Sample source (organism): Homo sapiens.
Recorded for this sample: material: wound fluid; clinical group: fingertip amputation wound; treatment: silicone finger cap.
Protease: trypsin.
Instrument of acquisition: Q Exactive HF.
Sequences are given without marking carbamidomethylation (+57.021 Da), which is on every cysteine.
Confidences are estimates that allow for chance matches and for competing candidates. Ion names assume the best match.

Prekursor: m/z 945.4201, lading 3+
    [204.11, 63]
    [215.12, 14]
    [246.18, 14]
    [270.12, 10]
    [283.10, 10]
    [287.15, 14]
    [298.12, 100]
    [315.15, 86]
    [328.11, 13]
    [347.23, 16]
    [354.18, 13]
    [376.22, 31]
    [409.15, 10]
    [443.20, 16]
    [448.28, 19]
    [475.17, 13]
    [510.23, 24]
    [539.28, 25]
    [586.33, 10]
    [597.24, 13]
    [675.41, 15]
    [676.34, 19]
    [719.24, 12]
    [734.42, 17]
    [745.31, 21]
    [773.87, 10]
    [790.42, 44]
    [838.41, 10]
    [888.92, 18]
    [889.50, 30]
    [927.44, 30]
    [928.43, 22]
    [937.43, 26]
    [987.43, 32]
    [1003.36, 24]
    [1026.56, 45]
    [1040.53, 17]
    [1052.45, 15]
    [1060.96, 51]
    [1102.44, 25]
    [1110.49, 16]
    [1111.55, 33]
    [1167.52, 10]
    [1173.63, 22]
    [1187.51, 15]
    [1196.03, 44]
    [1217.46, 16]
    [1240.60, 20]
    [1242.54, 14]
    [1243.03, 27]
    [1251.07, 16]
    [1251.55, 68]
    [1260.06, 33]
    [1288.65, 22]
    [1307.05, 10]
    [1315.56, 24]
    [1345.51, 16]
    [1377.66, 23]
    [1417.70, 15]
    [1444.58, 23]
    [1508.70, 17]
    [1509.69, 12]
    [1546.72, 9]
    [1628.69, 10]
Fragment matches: 287.15 = a2, 298.12 = b2-NH3, 315.15 = b2, 376.22 = y3, 539.28 = y4, 597.24 = b5-H2O, 676.34 = y5, 927.44 = y7, 987.43 = y16²⁺, 1040.53 = y8, 1052.45 = y17-NH3²⁺, 1060.96 = y17²⁺, 1110.49 = y18²⁺, 1111.55 = y9, 1167.52 = y19²⁺, 1187.51 = y20-NH3²⁺, 1196.03 = y20²⁺, 1240.60 = y10, 1251.55 = y21-H2O²⁺, 1315.56 = y22-H2O²⁺, 1377.66 = y11
Best candidate: WQEGNVFSCSVM[Dioxidation]HEALHNHYTQK - about even
Observed mass: 2833.238 Da